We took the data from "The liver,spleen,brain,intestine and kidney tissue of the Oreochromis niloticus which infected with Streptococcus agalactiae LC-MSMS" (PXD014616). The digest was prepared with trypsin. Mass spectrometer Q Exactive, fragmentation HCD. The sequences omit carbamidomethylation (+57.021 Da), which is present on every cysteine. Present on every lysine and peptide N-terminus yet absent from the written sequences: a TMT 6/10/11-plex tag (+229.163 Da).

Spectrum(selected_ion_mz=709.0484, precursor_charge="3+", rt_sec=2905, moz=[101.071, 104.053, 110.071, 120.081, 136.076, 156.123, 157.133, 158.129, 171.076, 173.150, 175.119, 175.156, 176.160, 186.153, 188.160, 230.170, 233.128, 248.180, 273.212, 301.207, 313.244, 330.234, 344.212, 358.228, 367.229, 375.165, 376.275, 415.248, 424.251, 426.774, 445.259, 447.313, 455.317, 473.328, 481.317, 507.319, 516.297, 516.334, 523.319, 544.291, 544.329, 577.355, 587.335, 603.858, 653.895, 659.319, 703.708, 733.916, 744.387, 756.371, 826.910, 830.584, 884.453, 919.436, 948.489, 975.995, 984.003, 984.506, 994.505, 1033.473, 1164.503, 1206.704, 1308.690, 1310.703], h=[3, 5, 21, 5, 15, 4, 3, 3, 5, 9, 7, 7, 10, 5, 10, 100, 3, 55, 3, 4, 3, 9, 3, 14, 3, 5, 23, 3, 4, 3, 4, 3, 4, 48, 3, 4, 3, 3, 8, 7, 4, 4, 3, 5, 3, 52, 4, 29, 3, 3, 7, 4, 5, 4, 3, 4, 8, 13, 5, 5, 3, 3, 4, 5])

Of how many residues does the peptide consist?
12 residues in total.

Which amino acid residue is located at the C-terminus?
K, that is, lysine.

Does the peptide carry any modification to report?
No, there is none to report.

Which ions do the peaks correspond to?
- 376.28: y1
- 473.33: y2
- 830.58: y3
- 481.32: y4++
- 1206.70: y6
- 603.86: y6++
- 733.92: y8++
- 884.45: y11++
- 358.23: b1
- 415.25: b2
- 544.29: b3
- 659.32: b4
- 756.37: b5
- 919.44: b6
- 1033.47: b7
- 1164.50: b8
- 826.91: b10++
- 455.32: y2-H2O
- 330.23: a1
- 516.30: a3
- 375.17: int. PYN
- 994.51: int. PYNMMK
- 101.07: Imm-Q
- 104.05: Imm-M
- 136.08: Imm-Y
- 230.17: cleaved tag

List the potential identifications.
QGEDPYNMMKPK (very strong)

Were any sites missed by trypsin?
No missed cleavages.

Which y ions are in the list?
y1, y2, y3, y4, y6, y8 and y11.